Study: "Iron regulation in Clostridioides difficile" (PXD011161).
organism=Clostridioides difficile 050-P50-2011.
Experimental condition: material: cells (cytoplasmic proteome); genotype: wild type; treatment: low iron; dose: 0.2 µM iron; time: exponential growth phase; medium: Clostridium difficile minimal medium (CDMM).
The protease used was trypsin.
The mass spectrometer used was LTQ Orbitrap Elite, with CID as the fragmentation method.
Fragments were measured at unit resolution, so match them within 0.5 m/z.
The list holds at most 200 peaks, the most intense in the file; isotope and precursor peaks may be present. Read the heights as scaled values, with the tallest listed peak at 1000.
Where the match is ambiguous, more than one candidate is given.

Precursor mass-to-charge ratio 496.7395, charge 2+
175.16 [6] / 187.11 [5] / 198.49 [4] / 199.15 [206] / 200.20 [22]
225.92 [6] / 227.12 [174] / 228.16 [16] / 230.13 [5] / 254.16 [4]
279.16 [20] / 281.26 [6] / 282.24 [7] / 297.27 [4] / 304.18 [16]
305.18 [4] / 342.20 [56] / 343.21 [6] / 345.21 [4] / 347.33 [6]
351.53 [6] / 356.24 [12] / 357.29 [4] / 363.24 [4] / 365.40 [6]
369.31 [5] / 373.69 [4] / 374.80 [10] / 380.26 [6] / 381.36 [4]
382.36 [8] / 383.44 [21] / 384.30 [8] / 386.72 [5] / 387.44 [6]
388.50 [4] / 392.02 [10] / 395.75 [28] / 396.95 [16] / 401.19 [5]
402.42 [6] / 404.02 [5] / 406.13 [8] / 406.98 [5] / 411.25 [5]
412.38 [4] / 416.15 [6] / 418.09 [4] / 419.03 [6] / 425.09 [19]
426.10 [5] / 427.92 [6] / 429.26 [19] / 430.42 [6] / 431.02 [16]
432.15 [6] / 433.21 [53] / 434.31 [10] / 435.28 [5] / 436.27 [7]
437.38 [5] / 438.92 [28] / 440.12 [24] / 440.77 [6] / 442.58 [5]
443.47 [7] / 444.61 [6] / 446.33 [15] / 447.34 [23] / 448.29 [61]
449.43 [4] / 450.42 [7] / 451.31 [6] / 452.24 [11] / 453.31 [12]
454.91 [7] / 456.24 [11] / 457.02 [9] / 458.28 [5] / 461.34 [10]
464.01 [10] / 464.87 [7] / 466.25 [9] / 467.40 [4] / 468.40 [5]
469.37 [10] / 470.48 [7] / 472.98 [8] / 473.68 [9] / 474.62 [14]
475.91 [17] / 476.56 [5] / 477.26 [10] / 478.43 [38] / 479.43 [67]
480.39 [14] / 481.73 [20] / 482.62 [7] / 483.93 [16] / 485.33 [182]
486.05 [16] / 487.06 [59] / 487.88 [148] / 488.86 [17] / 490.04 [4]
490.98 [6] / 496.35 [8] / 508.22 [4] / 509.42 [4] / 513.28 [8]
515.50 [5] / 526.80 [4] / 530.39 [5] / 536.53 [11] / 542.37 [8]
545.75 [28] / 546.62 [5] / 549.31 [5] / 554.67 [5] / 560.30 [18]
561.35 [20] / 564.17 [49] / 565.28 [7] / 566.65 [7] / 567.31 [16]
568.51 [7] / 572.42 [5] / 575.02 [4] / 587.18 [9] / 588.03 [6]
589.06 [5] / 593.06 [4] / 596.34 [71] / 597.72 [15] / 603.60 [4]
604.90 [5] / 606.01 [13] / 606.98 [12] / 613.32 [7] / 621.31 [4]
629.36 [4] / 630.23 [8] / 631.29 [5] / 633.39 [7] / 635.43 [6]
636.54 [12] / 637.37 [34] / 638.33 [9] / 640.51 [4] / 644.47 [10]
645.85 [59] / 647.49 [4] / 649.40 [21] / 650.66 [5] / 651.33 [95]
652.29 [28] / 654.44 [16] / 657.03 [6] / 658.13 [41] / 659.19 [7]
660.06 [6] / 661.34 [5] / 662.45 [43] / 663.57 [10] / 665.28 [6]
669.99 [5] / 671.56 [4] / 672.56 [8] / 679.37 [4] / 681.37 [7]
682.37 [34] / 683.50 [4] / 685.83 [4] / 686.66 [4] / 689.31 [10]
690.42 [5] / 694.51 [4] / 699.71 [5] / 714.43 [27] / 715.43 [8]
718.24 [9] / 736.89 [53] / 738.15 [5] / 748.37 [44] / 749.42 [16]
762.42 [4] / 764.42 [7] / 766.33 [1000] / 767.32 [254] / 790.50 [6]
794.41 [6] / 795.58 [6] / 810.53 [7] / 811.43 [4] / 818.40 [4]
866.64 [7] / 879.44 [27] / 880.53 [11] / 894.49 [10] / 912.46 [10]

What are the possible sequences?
{"LIDSMEER": "high"}

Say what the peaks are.
a2 = 199.15, b2 = 227.12, b3 = 342.20, y3 = 433.21, y3 iso1 = 434.31, precursor-H2O^2+ = 487.88, y4 = 564.17, y4 iso1 = 565.28, y5 = 651.33, y5 iso1 = 652.29, y6-H2O = 748.37, y6-H2O iso1 = 749.42, y6 = 766.33, y6 iso1 = 767.32, y7 = 879.44, y7 iso1 = 880.53